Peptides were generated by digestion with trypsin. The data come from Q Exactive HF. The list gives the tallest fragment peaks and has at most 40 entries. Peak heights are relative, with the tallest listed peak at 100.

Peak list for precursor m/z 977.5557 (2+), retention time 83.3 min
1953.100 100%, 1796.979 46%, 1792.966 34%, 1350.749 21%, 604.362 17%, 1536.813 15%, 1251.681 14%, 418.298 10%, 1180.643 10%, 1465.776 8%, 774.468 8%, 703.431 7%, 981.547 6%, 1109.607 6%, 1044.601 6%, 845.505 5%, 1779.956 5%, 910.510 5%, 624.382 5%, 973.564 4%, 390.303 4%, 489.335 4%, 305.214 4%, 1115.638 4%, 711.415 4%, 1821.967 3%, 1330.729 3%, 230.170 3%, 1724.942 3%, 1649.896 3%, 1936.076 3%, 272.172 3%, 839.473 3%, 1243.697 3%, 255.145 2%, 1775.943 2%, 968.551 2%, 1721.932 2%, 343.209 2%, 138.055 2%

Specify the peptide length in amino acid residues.
It has 17 residues.

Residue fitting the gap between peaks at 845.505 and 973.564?
The spacing of 128.059 matches glutamine (Q), whose residue mass is 128.059.

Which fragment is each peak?
y2 +PR (272.172) | y3 +A (343.209) | y6 +PAL (624.382) | y7 +S (711.415) | y8 +Q (839.473) | y9 +A (910.510) | y10 +A (981.547) | y11 +Q (1109.607) | y12 +A (1180.643) | y13 +A (1251.681) | y14 +V (1350.749) | y15 +D (1465.776) | y16 +A (1536.813) | b1 +[+304.2071]-L (418.298) | b2 +A (489.335) | b3 +D (604.362) | b4 +V (703.431) | b5 +A (774.468) | b6 +A (845.505) | b7 +Q (973.564) | b8 +A (1044.601) | b9 +A (1115.638) | b10 +Q (1243.697) | b11 +S (1330.729) | y2-NH3 (255.145) | a1 (390.303) | prec-H2O²⁺ (968.551) | cleaved tag (305.214)

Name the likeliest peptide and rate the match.
1. [+304.2071]-LADVAAQAAQSPALAPR	0.99

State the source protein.
Isoform 2 of Elongation factor 1-delta (Eef1d, Q68FR9-2), residues 131 to 147 (not unique: other genes encoding it, 2).

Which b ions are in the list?
b1, b2, b3, b4, b5, b6, b7, b8, b9, b10 and b11.

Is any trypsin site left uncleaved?
None were missed.